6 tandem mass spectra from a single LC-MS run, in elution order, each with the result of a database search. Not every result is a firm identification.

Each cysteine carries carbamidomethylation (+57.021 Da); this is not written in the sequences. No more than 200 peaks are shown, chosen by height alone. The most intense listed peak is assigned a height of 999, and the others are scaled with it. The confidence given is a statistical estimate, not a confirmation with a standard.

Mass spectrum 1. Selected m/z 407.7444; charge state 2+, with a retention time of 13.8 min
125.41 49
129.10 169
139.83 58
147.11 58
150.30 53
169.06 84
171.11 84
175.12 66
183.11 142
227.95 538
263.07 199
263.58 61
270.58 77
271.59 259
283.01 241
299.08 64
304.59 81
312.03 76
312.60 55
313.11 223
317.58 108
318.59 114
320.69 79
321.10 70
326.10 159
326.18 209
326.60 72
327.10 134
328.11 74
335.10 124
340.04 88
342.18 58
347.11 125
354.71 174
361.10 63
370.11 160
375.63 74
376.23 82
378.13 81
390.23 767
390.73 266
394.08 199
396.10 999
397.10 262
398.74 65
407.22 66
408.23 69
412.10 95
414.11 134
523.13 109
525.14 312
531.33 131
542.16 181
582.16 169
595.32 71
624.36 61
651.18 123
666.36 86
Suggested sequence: no reliable match

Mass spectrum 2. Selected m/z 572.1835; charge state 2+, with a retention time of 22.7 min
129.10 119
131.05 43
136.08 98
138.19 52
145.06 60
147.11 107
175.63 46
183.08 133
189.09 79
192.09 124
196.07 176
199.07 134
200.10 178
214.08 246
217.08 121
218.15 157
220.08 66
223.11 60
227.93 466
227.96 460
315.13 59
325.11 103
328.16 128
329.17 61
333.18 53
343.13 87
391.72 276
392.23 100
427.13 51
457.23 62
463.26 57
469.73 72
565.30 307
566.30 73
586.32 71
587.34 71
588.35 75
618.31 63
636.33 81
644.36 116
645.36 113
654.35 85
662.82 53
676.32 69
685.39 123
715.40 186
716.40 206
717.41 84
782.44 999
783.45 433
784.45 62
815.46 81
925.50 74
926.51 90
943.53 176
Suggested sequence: not identified

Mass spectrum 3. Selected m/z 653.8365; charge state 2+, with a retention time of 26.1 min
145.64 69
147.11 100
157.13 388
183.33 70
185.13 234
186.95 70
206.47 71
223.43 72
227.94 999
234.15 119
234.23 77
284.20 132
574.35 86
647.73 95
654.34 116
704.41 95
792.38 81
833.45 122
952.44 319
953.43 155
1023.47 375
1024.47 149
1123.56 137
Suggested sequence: AIVAGDQNVEYK
Conf.: probable, 90%
Assignments: 157.13 (a2), 1023.47 (y9), 952.44 (y8), 185.13 (b2), 1024.47 (y9 M+1), 284.20 (b3), 147.11 (y1)

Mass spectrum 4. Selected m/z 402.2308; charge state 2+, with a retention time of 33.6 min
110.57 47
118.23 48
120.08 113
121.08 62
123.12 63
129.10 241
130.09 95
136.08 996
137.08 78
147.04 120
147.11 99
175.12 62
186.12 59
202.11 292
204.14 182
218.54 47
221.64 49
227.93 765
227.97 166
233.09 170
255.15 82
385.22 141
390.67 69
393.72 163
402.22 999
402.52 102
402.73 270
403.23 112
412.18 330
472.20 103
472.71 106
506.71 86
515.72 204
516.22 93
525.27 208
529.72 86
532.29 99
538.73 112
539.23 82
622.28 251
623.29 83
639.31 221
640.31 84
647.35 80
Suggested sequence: no reliable match

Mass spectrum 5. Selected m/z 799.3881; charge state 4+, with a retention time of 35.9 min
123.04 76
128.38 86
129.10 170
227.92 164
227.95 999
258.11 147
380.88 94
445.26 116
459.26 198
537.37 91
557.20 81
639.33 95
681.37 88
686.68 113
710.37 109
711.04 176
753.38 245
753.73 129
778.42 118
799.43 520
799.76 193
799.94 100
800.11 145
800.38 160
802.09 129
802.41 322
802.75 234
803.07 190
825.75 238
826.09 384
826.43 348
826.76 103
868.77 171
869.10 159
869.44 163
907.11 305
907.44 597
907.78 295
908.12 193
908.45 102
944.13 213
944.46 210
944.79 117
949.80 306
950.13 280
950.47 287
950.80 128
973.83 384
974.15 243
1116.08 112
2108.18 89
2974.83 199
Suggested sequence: no confident match

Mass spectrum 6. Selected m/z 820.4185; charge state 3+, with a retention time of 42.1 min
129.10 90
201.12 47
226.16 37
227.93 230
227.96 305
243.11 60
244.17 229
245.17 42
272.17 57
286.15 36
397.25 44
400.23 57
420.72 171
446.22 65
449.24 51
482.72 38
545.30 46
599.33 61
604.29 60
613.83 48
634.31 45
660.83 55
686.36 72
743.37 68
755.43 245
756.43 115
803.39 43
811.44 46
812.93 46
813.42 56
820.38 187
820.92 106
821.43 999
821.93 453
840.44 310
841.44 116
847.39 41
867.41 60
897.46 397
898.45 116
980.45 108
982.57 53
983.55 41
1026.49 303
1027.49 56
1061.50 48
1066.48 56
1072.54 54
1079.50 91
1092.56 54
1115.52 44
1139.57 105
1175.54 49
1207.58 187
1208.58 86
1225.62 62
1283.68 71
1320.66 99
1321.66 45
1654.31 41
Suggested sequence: not identified

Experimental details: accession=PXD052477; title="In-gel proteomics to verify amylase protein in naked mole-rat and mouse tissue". Species listed for the study: Mus musculus and Heterocephalus glaber. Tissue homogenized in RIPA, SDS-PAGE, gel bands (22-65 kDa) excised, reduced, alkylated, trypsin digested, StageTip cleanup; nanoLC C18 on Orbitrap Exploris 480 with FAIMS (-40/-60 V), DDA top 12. The protein sample was treated with trypsin for digestion. Recorded with HCD fragmentation (instrument: Orbitrap Exploris 480).